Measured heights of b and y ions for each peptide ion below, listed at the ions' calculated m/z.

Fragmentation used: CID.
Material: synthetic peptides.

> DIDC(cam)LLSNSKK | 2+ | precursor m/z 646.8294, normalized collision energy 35
229.118 110 b2
275.208 20 y2
344.145 80 b3
362.240 40 y3
475.260 350 y8++
476.283 120 y4
504.176 100 b4
532.774 659 y9++
563.315 529 y5
573.777 40 b10++
589.316 999 y10++
617.260 150 b5
676.399 490 y6
730.344 110 b6
789.483 250 y7
817.376 30 b7
931.419 20 b8
949.514 260 y8
1018.451 40 b9
1064.541 370 y9
1146.546 140 b10

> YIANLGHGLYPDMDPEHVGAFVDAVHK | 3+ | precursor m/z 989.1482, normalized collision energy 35
284.172 21 y2
334.690 21 y6++
383.240 53 y3
385.203 21 b7++
408.224 32 y7++
413.714 21 b8++
443.743 42 y8++
454.277 276 y4
462.235 32 b4
472.253 53 y9++
551.788 42 b10++
569.304 128 y5
575.319 74 b5
590.317 351 y11++
600.314 32 b11++
632.340 42 b6
654.838 85 y12++
657.828 74 b12++
668.373 159 y6
703.365 999 y13++
723.348 138 b13++
760.878 128 y14++
769.399 234 b7
780.861 106 b14++
815.441 351 y7
826.421 584 b8
829.388 138 b15++
883.912 202 y16++
886.478 191 y8
893.909 159 b16++
932.438 903 y17++
939.505 393 b9
943.500 967 y9
962.438 819 b17++
1011.973 468 b18++
1013.970 351 y18++
1040.483 213 b19++
1042.568 383 y10
1070.512 181 y19++
1076.002 191 b20++
1099.023 436 y20++
1102.568 786 b10
1149.536 117 b21++
1167.552 457 y21++
1179.627 181 y11
1196.063 287 y22++
1199.070 223 b22++
1199.621 287 b11
1252.605 234 y23++
1256.584 712 b23++
1292.102 500 b24++
1308.670 149 y12
1309.626 64 y24++
1314.648 468 b12
1341.636 744 b25++
1345.145 149 y25++
1401.687 96 y26++
1405.722 266 y13
1410.166 117 b26++
1445.688 106 b13
1520.749 64 y14
1560.715 680 b14
1651.790 21 y15
1657.768 11 b15
1766.817 32 y16
1786.811 64 b16
1863.869 32 y17

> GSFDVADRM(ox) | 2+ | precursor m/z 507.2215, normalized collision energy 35
166.053 291 y1
292.129 333 b3
304.147 42 y5++
322.154 541 y2
407.156 458 b4
424.698 749 b8++
435.195 999 y7++
437.181 874 y3
478.711 250 y8++
577.262 333 b6
607.287 375 y5
692.289 125 b7
722.314 708 y6
848.390 583 b8
869.382 83 y7

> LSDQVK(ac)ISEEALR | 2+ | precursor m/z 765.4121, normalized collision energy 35
288.203 70 y2
359.240 90 y3
444.209 50 b4
488.283 140 y4
494.277 30 y8++
543.277 160 b5
543.811 20 y9++
607.841 50 y10++
617.325 180 y5
665.354 90 y11++
678.356 30 b12++
704.357 999 y6
708.870 60 y12++
713.383 290 b6
817.441 579 y7
826.467 430 b7
913.499 70 b8
987.547 779 y8
1042.542 70 b9
1086.615 170 y9
1171.584 60 b10
1214.674 20 y10
1242.621 80 b11
1329.701 20 y11
1355.705 110 b12

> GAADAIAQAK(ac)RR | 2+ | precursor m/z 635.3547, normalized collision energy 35
315.130 30 b4
386.167 70 b5
442.775 10 y7++
478.293 999 y8++
499.251 30 b6
535.807 50 y9++
570.288 20 b7
571.325 20 y10++
572.363 20 y4
606.844 10 y11++
769.384 10 b9
771.458 20 y6
939.489 20 b10
1095.591 90 b11

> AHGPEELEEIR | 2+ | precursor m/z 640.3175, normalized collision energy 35
209.103 282 b2
266.125 77 b3
288.203 154 y2
417.246 51 y3
536.269 26 y9++
546.288 51 y4
604.799 256 y10++
621.263 51 b6
659.372 51 y5
788.415 51 y6
863.389 26 b8
992.432 154 b9
1014.510 230 y8
1071.532 999 y9
1105.516 26 b10

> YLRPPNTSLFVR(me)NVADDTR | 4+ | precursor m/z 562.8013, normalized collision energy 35
276.167 200 y2
277.155 110 b2
371.206 40 b6++
391.194 20 y3
402.879 50 y10+++
421.730 160 b7++
433.256 50 b3
440.574 50 y11+++
465.246 110 b8++
469.584 50 y12+++
480.746 50 y8++
486.945 30 b12+++
503.267 50 y13+++
506.221 230 y4
521.788 130 b9++
524.960 50 b13+++
530.309 140 b4
541.281 120 y14+++
577.258 70 y5
581.662 30 b15+++
595.322 80 b10++
603.815 360 y10++
605.983 60 y16+++
620.004 20 b16+++
627.361 10 b5
644.856 30 b11++
658.346 999 b17+++
660.357 210 y11++
676.326 30 y6
692.029 20 b18+++
695.711 160 y18+++
703.873 310 y12++
729.914 20 b12++
741.404 40 b6
754.397 90 y13++
786.936 50 b13++
811.418 20 y14++
836.470 50 b14++
842.452 40 b7
929.484 30 b8

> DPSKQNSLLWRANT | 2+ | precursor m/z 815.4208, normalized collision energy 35
461.247 50 y4
647.326 70 y5
663.352 20 b11++
665.865 50 y11++
670.315 10 b6
698.870 80 b12++
709.381 60 y12++
755.892 90 b13++
757.907 999 y13++
760.410 60 y6
870.432 10 b8
873.494 20 y7
960.526 30 y8
983.516 20 b9
1074.569 60 y9
1169.595 20 b10
1202.628 70 y10

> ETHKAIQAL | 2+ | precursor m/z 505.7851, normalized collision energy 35
203.139 260 y2
231.098 30 b2
322.211 10 y6++
331.198 280 y3
340.690 40 b6++
368.156 110 b3
390.740 999 y7++
404.719 210 b7++
440.238 859 b8++
441.264 350 y8++
444.282 60 y4
496.251 210 b4
515.319 40 y5
567.289 60 b5
643.414 230 y6
680.373 240 b6
780.473 120 y7
808.431 240 b7
879.468 50 b8

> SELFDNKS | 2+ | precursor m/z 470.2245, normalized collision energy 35
217.082 689 b2
234.145 20 y2
330.166 340 b3
348.188 160 y3
362.187 130 y6++
417.703 190 b7++
426.709 30 y7++
463.215 250 y4
477.234 60 b4
592.261 130 b5
610.283 659 y5
706.304 60 b6
723.367 999 y6
834.399 130 b7

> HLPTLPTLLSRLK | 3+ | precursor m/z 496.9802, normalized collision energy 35
251.150 240 b2
252.169 30 y4++
365.253 20 y6++
449.251 10 b4
464.303 110 y8++
503.330 50 y4
520.845 10 y9++
562.335 80 b5
615.372 10 b11++
616.414 70 y5
619.895 999 y11++
671.914 20 b12++
676.437 90 y12++
729.498 20 y6
760.435 20 b7
830.546 10 y7
873.519 20 b8
927.599 20 y8